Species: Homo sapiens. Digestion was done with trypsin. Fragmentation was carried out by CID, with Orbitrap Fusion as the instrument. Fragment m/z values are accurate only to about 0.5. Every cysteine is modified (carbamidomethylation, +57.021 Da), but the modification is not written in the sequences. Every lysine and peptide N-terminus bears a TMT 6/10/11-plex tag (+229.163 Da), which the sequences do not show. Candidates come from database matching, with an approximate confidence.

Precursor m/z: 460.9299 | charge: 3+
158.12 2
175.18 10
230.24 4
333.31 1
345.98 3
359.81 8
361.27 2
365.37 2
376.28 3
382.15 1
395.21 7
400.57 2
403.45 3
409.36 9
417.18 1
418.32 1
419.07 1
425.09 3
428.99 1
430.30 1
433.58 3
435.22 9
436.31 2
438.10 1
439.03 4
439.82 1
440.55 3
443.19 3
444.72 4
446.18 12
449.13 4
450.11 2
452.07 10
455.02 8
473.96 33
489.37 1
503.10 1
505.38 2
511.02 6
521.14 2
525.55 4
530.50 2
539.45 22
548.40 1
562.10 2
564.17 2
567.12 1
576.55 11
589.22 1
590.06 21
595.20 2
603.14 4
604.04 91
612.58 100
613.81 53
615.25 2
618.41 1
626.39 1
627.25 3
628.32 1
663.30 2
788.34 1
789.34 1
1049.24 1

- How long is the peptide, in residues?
  A total of 7 residues.

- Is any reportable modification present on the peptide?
  No modification to report.

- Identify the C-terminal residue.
  Arginine, symbol R.

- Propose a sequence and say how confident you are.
  MKVEMER
Certainty: 0.99
Could also be: none in contention

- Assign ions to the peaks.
    175.18 y1
  359.81 b2^2+
  409.36 b3^2+
  435.22 y3
  436.31 y3 isotope
  455.02 prec-H2O^3+
  473.96 b4^2+
  511.02 y6^2+
  539.45 b5^2+
  564.17 y4
  604.04 b6^2+
  663.30 y5